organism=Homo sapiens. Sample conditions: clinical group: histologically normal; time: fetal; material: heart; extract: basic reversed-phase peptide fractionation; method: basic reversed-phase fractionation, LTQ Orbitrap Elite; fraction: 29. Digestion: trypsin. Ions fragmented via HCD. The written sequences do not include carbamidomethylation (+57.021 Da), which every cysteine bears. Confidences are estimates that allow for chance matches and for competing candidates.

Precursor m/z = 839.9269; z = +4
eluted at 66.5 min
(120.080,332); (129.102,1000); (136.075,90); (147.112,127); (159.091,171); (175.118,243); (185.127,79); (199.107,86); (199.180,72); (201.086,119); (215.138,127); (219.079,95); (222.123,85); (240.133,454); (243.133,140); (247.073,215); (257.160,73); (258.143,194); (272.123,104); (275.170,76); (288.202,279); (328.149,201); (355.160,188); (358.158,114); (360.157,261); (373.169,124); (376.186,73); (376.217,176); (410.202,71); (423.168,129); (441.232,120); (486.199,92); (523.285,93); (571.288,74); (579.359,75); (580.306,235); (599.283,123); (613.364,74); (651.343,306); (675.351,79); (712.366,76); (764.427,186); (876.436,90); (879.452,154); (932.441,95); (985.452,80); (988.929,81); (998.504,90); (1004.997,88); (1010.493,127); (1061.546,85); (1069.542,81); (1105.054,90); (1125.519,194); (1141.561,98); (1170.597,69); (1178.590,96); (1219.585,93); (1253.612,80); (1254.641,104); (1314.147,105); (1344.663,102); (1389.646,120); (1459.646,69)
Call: EKDMLLAEAFSLKQQLEEKDMDIAGFTQK
Est. probability: 0.99
Modifications: none | Molecular formula: C147H238N36O49S2 | Monoisotopic mass: 3355.6680 Da | From protein: Unconventional myosin-XVIIIa (MYO18A, Q92614) | Precursor neutral mass: 3355.678 Da | Order not fixed by the main ion series: E1-K2, M4-L6, A7-A9, K13-E18
Interpreted peaks:
147.112,y1
275.170,y2
376.217,y3
523.285,y4
580.306,y5
651.343,y6
764.427,y7
879.452,y8
1010.493,y9
1125.519,y10
1253.612,y11
1004.997,y17^2+
1061.546,y18^2+
1105.054,y19^2+
1178.590,y20^2+
1314.147,y23^2+
876.436,y23^3+
258.143,b2
373.169,b3
129.102,y1-H2O
257.160,y2-H2O
932.441,y16-NH3^2+
240.133,b2-H2O
355.160,b3-H2O
486.199,b4-H2O
599.283,b5-H2O
712.366,b6-H2O
1344.663,b23-H2O^2+
185.127,internal-LA
201.086,internal-AE
215.138,internal-LE-CO
219.079,internal-DM-CO
243.133,internal-LE
247.073,internal-DM
272.123,internal-AEA
360.157,internal-DML
120.080,imm. F